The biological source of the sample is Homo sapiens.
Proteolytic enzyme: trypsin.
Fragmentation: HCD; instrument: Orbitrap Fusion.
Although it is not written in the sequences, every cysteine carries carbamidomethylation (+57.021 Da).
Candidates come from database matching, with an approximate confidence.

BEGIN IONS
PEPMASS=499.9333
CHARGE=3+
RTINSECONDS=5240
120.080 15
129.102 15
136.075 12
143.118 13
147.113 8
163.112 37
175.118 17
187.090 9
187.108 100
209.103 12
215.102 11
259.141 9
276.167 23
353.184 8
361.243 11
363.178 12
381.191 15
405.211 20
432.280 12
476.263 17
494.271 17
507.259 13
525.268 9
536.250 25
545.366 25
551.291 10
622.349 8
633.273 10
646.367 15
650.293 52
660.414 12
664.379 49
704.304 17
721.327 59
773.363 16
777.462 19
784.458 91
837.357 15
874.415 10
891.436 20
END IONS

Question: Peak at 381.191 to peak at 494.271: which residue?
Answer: The residue mass of leucine or isoleucine (L/I) is 113.084, which matches the gap of 113.080.

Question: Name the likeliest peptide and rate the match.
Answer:
  AHATLLGLANMETR 99%

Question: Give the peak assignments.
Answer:
ion	m/z
y1	175.118
b2	209.103
y2-NH3	259.141
y2	276.167
b4-H2O	363.178
b4	381.191
y3	405.211
b5-H2O	476.263
b5	494.271
y4	536.250
y5-NH3	633.273
b7-H2O	646.367
y5	650.293
b7	664.379
y6-NH3	704.304
y6	721.327
b8	777.462
y8-NH3	874.415
y8	891.436

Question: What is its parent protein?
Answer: Nuclear pore complex protein Nup133 (NUP133, Q8WUM0), residues 949 to 962.

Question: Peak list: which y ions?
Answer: y1, y2, y3, y4, y5, y6 and y8.

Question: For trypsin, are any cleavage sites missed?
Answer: None present.

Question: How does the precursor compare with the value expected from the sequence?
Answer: Using the theoretical m/z of 499.9329, one obtains an error of +0.7 ppm.